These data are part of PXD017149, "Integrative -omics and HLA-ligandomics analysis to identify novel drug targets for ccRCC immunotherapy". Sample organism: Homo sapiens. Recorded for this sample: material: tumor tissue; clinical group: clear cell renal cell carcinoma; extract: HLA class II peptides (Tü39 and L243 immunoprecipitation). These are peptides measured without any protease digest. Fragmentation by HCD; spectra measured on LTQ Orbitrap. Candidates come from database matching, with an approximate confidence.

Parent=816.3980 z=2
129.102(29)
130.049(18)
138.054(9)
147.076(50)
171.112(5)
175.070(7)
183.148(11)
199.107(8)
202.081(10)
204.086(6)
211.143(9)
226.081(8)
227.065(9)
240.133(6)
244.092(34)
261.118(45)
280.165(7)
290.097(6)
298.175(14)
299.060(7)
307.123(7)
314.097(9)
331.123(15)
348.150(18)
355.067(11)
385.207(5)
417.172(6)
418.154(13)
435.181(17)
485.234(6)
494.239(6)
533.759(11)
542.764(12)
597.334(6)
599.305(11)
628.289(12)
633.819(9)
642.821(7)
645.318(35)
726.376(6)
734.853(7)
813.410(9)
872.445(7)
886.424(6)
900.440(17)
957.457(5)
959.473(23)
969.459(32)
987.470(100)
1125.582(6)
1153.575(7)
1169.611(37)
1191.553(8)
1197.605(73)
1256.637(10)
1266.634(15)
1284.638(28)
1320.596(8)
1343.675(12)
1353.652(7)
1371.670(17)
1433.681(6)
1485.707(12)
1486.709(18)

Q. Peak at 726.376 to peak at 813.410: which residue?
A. Here the gap is 87.034, a match for serine (S) with its residue mass of 87.032.

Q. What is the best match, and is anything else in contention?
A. TPIERESSSPLSSNQ
How sure: 99%

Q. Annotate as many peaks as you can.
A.
130.049  y1-NH3
147.076  y1
171.112  a2
175.070  int. SS
183.148  int. PI-CO
199.107  b2
202.081  int. SN
211.143  int. PI
244.092  y2-NH3
261.118  y2
280.165  int. SPL-H2O
298.175  int. SPL
331.123  y3-NH3
348.150  y3
385.207  int. SSPL
417.172  y4-H2O
418.154  y4-NH3
435.181  y4
485.234  b9-H2O^2+
494.239  b9^2+
533.759  b10-H2O^2+
542.764  b10^2+
597.334  b5
599.305  b11^2+
628.289  y6-NH3
633.819  b12-H2O^2+
642.821  b12^2+
645.318  y6
726.376  b6
734.853  b14-NH3^2+
813.410  b7
872.445  a8
900.440  b8
959.473  a9
969.459  b9-H2O
987.470  b9
1169.611  a11
1191.553  y11
1197.605  b11
1256.637  a12
1266.634  b12-H2O
1284.638  b12
1320.596  y12
1343.675  a13
1353.652  b13-H2O
1371.670  b13
1433.681  y13
1485.707  b14
1486.709  b14 isotope

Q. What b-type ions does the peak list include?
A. b2, b5, b6, b7, b8, b9, b10, b11, b12, b13 and b14.

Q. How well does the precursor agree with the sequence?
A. The calculated m/z comes out at 816.3972, for an error of +1.0 ppm.

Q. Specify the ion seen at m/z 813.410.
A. The ion b7 gives the peak at m/z 813.410; it corresponds to the first 7 residues (TPIERES), charge 1+.

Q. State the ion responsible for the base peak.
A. mz=987.470; ion=b9; description=the first 9 residues (TPIERESSS), charge 1+